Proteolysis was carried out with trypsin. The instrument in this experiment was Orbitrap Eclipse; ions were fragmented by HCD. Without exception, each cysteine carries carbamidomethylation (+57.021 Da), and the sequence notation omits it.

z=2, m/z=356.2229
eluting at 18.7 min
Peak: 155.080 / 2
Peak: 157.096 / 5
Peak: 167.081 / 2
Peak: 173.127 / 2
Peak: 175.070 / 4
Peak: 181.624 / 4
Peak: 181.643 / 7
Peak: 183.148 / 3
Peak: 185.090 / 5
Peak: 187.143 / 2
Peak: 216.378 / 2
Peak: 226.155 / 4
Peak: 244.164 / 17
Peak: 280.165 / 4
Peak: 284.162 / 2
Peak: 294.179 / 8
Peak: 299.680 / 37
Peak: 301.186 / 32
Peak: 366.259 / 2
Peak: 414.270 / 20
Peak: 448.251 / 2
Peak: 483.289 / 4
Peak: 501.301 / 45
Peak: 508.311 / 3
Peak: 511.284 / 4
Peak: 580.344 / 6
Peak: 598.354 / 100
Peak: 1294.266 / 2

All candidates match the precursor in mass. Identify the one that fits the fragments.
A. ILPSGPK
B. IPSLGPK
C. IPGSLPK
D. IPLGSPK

The peptide is IPSLGPK (B).

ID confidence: 99%
Fragment annotation:
* 155.080 = int GP
* 157.096 = int PS-CO
* 167.081 = int PS-H2O
* 183.148 = a2
* 185.090 = int PS
* 226.155 = y2-H2O
* 244.164 = y2
* 280.165 = b3-H2O
* 284.162 = y3-NH3
* 299.680 = y6 2+
* 301.186 = y3
* 414.270 = y4
* 483.289 = y5-H2O
* 501.301 = y5
* 580.344 = y6-H2O
* 598.354 = y6